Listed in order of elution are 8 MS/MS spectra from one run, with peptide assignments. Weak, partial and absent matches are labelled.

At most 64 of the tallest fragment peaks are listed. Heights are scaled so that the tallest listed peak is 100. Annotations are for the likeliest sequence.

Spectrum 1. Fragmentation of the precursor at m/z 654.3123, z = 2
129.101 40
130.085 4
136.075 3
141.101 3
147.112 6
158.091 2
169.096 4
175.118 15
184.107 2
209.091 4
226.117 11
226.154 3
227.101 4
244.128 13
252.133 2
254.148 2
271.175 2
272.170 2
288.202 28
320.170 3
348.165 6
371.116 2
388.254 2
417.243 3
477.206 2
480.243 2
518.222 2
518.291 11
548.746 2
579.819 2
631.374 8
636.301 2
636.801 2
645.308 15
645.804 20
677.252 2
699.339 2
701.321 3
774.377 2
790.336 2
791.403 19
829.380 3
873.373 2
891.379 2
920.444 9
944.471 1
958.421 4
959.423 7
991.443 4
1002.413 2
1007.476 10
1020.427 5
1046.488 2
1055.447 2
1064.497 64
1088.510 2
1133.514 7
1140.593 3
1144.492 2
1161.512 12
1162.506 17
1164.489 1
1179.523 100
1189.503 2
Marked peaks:
175.118 y1 +R
288.202 y2 +I
417.243 y3 +E
518.291 y4 +T
631.374 y5 +L
791.403 y6 +C[+57.0215]
920.444 y7 +E
1007.476 y8 +S
1064.497 y9 +G
1179.523 y10 +N[+0.9840]
244.128 b2 +KN[+0.9840]
677.252 b6
790.336 b7 +L
891.379 b8 +T
1020.427 b9 +E
1133.514 b10 +I
158.091 y1-NH3
271.175 y2-NH3
774.377 y6-NH3
1046.488 y9-H2O
1161.512 y10-H2O
1162.506 y10-NH3
226.117 b2-H2O
227.101 b2-NH3
873.373 b8-H2O
1002.413 b9-H2O
645.308 p-H2O++
645.804 p-NH3++
ID: KN[+0.9840]GSEC[+57.0215]LTEIR, very high, 99%
Modifications: deamidation on N2 and carbamidomethylation on C6
Elemental formula: C52H90N16O21S
Precursor mass error: -6.6 ppm
Share of listed intensity explained: 75%
Cleavages seen: 10 of 10
Source protein: Response regulator receiver protein (Fjoh_4841, A5FAD7)
Residues: 68-78
Organism: Flavobacterium johnsoniae
Measured neutral mass: 1306.610 Da

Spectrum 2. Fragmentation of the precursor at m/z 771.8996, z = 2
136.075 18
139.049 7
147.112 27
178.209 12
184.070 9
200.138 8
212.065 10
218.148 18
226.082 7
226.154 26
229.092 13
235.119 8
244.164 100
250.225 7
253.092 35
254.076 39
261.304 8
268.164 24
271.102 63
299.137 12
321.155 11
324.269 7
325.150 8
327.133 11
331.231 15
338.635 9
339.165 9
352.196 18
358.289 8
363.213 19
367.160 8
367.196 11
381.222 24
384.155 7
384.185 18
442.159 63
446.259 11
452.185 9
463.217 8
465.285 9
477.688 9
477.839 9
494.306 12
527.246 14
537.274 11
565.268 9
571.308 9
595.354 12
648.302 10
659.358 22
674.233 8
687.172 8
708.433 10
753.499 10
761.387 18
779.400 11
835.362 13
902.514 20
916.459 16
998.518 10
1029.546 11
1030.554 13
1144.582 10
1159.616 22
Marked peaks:
147.112 y1 +K
244.164 y2 +P
381.222 y3 +H
494.306 y4 +L
595.354 y5 +T
708.433 y6 +I
902.514 y8 +GH
1159.616 y10 +EQ
271.102 b2 +[+42.0106]-NN
384.185 b3 +I
835.362 b7
226.154 y2-H2O
363.213 y3-H2O
571.308 y10-H2O++
253.092 b2-H2O
254.076 b2-NH3
367.160 b3-NH3
235.119 int. HP
352.196 int. HIT
452.185 int. EQGH
ID: [+42.0106]-NNIEQGHITLHPK, moderate, 80%
Measured neutral mass: 1541.785 Da

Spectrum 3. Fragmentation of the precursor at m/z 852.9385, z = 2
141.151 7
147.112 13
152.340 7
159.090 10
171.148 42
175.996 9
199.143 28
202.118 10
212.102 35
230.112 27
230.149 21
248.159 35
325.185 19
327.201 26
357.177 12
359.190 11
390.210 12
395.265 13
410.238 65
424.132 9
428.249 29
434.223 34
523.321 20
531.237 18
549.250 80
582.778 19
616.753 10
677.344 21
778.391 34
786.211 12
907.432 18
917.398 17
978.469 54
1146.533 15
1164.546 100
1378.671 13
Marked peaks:
147.112 y1 +K
248.159 y2 +T
434.223 y4 +GE
549.250 y5 +N[+0.9840]
677.344 y6 +K
778.391 y7 +T
907.432 y8 +E
978.469 y9 +A
1164.546 y10 +W
582.778 y10++
1378.671 y12 +TI
199.143 b2 +VV
327.201 b3 +Q
428.249 b4 +T
230.149 y2-H2O
359.190 y3-H2O
531.237 y5-H2O
1146.533 y10-H2O
410.238 b4-H2O
523.321 b5-H2O
171.148 a2
202.118 int. QT-CO
212.102 int. QT-H2O
230.112 int. QT
159.090 immonium W
ID: VVQTIWAETKN[+0.9840]GETK, very high, 99%
Modifications: deamidation on N11
Elemental formula: C75H121N19O26
Precursor mass error: -6.2 ppm
Share of listed intensity explained: 86%
Cleavages seen: 12 of 14
Source protein: Alpha-2-macroglobulin domain protein (Fjoh_1529, A5FJR3)
Residues: 1071-1085
Organism: Flavobacterium johnsoniae
Measured neutral mass: 1703.862 Da

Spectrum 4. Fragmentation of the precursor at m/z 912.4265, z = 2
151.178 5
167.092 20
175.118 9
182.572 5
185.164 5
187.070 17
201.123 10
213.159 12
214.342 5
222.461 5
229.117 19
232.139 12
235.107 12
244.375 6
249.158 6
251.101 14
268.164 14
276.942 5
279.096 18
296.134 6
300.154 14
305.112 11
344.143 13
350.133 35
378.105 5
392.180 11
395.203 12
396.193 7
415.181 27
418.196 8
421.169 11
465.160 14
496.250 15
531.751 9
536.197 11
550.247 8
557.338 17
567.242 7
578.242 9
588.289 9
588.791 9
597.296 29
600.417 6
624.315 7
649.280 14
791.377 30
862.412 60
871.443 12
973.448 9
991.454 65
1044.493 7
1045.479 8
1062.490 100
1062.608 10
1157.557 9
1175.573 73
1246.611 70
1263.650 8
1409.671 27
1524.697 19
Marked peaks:
175.118 y1 +R
232.139 y2 +G
395.203 y3 +Y
496.250 y4 +T
597.296 y5 +T
791.377 y6 +H[+57.0215]
862.412 y7 +A
991.454 y8 +E
1062.490 y9 +A
531.751 y9++
1175.573 y10 +L
588.289 y10++
1246.611 y11 +A
1409.671 y12 +Y
1524.697 y13 +D
187.070 b2 +AD
300.154 b3 +I
415.181 b4 +D
578.242 b5 +Y
649.280 b6 +A
973.448 y8-H2O
1157.557 y10-H2O
550.247 a5
201.123 int. DI-CO
229.117 int. DI
235.107 int. YA
251.101 int. DY-CO
279.096 int. DY
296.134 int. H[+57.0215]T
344.143 int. DID
350.133 int. DYA
392.180 int. IDY
588.791 y10++ M+1
ID: ADIDYALAEAH[+57.0215]TTYGR, high, 90%
Modifications: carbamidomethylation on H11
Elemental formula: C79H118N22O28
Precursor mass error: -5.6 ppm
Share of listed intensity explained: 77%
Cleavages seen: 14 of 15
Source protein: Small ribosomal subunit protein uS3 (rpsC, A5FMZ4)
Residues: 179-194
Organism: Flavobacterium johnsoniae
Measured neutral mass: 1822.838 Da

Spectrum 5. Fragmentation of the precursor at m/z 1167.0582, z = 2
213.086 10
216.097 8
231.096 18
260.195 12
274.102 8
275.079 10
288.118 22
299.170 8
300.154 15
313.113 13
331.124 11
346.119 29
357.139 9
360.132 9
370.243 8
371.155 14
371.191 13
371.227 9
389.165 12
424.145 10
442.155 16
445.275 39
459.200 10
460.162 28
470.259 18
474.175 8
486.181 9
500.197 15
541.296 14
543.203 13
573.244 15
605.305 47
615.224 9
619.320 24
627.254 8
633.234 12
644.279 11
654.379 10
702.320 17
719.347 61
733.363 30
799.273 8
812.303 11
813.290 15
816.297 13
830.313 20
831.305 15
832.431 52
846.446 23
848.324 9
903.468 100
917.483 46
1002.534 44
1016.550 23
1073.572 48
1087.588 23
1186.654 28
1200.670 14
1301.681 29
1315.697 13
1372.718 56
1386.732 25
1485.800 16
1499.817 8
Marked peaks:
260.195 y2 +IK
445.275 y4 +GQ
605.305 y5 +C[+57.0215]
719.347 y6 +N
832.431 y7 +L
903.468 y8 +A
1002.534 y9 +V
1073.572 y10 +A
1186.654 y11 +L
1301.681 y12 +D
1372.718 y13 +A
1485.800 y14 +I
288.118 b3 +SGE[+14.0157]
389.165 b4 +T
633.234 b6 +ED
848.324 b8 +NT
370.243 y3-H2O
371.227 y3-NH3
702.320 y6-NH3
371.155 b4-H2O
500.197 b5-H2O
615.224 b6-H2O
830.313 b8-H2O
213.086 int. TE-H2O
216.097 int. NT
231.096 int. TE
275.079 int. NC[+57.0215]
299.170 int. ALN
300.154 int. IAD
313.113 int. DNT-H2O
331.124 int. DNT
346.119 int. C[+57.0215]GQ
371.191 int. ADLA
459.200 int. ALNC[+57.0215]
460.162 int. TEDN
ID: SGE[+14.0157]TEDNTIADLAVALNC[+57.0215]GQIK, moderate, 80%
Measured neutral mass: 2332.102 Da

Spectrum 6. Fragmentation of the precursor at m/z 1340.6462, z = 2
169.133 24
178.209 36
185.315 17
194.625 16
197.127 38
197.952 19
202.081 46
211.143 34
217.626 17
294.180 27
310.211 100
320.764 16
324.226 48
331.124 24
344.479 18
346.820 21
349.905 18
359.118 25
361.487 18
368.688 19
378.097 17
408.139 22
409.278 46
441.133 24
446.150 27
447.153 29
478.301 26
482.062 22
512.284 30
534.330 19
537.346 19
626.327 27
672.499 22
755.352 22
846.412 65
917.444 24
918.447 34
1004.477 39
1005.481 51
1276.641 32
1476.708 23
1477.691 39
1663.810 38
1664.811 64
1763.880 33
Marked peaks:
294.180 y2 +FK
512.284 y4 +AF
626.327 y5 +N
846.412 y7 +GY
917.444 y8 +A
1004.477 y9 +S
1476.708 y14
202.081 b2 +SN
331.124 b3 +E
446.150 b4 +D
310.211 int. PVL
359.118 int. NED
408.139 int. EDY
409.278 int. PVLV
918.447 y8 M+1
1005.481 y9 M+1
ID: SNEDYPVLVSVSSNALSAGYNAFFK picked at isotope +1, low, 50%; SNEDYPVLVSVSSN[+0.9840]ALSAGYNAFFK, low, 40%
The 1 Da shift has two readings: isotope or deamidation.
Source protein: Uncharacterized protein (Fjoh_1743, A5FJ50)
Residues: 169-193
Organism: Flavobacterium johnsoniae
Measured neutral mass: 2679.278 Da (M+1 peak)

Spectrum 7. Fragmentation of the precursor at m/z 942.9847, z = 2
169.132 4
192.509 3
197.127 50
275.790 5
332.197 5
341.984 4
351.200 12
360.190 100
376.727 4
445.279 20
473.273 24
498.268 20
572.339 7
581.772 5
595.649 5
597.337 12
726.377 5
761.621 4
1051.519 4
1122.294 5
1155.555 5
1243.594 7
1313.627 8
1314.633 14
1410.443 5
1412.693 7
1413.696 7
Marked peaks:
351.200 y3 +GFK
498.268 y4 +F
597.337 y5 +V
726.377 y6 +E
1155.555 y10
1313.627 y12 +AS
1412.693 y13 +V
197.127 b2 +[+26.0157]-LG
360.190 b3 +Y
473.273 b4 +L
572.339 b5 +V
169.132 a2
332.197 a3
445.279 a4
1413.696 y13 M+1
ID: [+26.0157]-LGYLVASSNDLEVFGFK, high, 90%
Modifications: an acetaldehyde adduct on the N-terminus
Precursor mass error: -6.4 ppm
Share of listed intensity explained: 81%
Cleavages seen: 9 of 16
Source protein: Uncharacterized protein (Fjoh_2359, A5FHC6)
Residues: 60-76
Organism: Flavobacterium johnsoniae
Measured neutral mass: 1883.955 Da

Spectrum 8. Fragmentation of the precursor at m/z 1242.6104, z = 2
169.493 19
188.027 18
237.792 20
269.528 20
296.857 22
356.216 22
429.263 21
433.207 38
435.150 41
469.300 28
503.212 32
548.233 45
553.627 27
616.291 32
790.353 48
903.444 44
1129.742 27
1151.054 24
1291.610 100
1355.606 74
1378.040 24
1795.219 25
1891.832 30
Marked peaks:
1355.606 y12
435.150 b4
548.233 b5 +L
790.353 b7 +IE
903.444 b8 +I
1291.610 y12-CH4SO
356.216 int. LIE
433.207 int. GFDL
469.300 int. LIEI
ID: N[+0.9840]GFDLIEILLPSNM[+15.9949]EFDATTVK, low, 55%
Measured neutral mass: 2483.206 Da

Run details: organism=Flavobacterium johnsoniae UW101. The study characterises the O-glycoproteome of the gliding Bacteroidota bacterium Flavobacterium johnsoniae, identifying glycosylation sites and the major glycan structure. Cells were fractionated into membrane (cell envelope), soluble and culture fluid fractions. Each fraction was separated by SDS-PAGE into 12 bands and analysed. Experimental condition: strain: UW101; material: soluble fraction; extract: SDS-PAGE gel bands, trypsin digest. The protease used was trypsin. The measurements were made on Orbitrap Fusion Lumos.